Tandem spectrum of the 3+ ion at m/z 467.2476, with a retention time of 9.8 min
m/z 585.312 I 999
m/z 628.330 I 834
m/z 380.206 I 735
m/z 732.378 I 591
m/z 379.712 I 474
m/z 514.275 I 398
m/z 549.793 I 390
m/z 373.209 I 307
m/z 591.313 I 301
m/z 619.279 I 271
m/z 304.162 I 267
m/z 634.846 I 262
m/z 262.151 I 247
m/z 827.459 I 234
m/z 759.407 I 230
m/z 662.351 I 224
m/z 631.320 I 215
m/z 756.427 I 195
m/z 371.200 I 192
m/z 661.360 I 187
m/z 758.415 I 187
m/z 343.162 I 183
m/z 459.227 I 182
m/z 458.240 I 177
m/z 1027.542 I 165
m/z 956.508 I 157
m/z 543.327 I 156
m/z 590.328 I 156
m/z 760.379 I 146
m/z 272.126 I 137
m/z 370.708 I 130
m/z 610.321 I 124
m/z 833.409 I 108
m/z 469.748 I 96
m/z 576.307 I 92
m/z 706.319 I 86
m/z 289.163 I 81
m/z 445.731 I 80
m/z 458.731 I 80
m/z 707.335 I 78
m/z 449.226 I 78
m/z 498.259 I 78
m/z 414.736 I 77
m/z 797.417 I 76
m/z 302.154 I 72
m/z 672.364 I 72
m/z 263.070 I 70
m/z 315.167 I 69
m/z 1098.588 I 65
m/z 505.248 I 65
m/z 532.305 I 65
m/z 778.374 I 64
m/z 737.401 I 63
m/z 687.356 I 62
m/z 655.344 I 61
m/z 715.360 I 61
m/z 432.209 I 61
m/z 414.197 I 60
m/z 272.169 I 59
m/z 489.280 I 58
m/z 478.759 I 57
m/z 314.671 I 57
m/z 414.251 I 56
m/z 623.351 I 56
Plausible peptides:
1) MVAAAEAKPGTPEK	99%
Chemical formula: C60H102N16O20S | Bonds covered: 8 of 13 | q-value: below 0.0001 | Neutral mass: 1398.721 Da | Stretches of unproven order: P9-T11, P12-K14
Peaks accounted for: y3 at 373.209; y6 at 628.330; y6++ at 314.671; y7 at 756.427; y8 at 827.459; y9 at 956.508; y9++ at 478.759; y11 at 1098.588; y11++ at 549.793; y12++ at 585.312; y13++ at 634.846; b3 at 302.154; b11 at 1027.542; b11++ at 514.275; y6-H2O at 610.321; y9-H2O++ at 469.748; y12-H2O++ at 576.307; AAE internal at 272.126; AAAE internal at 343.162

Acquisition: The sample comes from Myxococcus xanthus. Proteins were subjected to digestion with trypsin. Instrument and fragmentation method: Orbitrap Exploris 480, HCD.